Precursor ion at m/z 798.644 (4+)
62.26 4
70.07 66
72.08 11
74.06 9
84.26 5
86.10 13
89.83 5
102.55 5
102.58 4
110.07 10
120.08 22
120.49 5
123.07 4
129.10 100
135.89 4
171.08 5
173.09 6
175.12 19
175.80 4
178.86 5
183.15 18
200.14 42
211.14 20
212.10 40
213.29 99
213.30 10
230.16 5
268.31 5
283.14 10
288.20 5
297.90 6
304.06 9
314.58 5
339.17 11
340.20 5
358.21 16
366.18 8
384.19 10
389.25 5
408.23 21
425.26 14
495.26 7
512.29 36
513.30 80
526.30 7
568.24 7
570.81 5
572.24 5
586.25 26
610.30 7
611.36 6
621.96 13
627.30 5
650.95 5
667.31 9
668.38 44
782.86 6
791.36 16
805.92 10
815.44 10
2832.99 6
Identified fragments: y1 175.12; y2 288.20; y3 425.26; y4 512.29; y5 611.36; y6 668.38; y7 815.44; y7^2+ 408.23; y9^2+ 513.30; y10^2+ 570.81; y15^2+ 805.92; b4 358.21; b6 526.30; b11^2+ 495.26; b14^2+ 667.31; b16^2+ 791.36; b19^3+ 621.96; b3-18 212.10; b4-18 340.20; b16-17^2+ 782.86; internal AT 173.09; internal PL-28 183.15; internal AK 200.14; internal PL 211.14; internal PNA 283.14; internal PNAT 384.19; internal PNATSD 586.25; imm P 70.07; imm V 72.08; imm T 74.06; imm L/I 86.10; imm H 110.07; imm F 120.08
Possible sequences:
#1 ASAKPAPASAHDNDTFPNATSDPLFGVSHLR [almost certain]
PTMs: none
Matched intensity: 65%
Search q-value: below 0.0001
Protein match: Glutathione S-transferase omega-like 2 (CNAG_01893, J9VZJ8)
Protein positions: 118-148
Stretches of unproven order: A1-K4, P5-A6, P7-H11, D12-D14, T15-F16, P17-A19, T20-S21, P23-L24

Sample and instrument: Organism of origin: Cryptococcus neoformans VNI. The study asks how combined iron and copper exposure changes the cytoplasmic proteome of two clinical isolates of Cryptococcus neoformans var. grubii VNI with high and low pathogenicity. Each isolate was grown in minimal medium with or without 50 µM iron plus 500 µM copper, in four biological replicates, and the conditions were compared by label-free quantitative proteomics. Recorded for this sample: strain: clinical isolate 2807 (VNI); material: cytoplasmic protein extract of yeast cells; medium: minimal medium. The sample was digested using trypsin. Instrument | Q Exactive HF.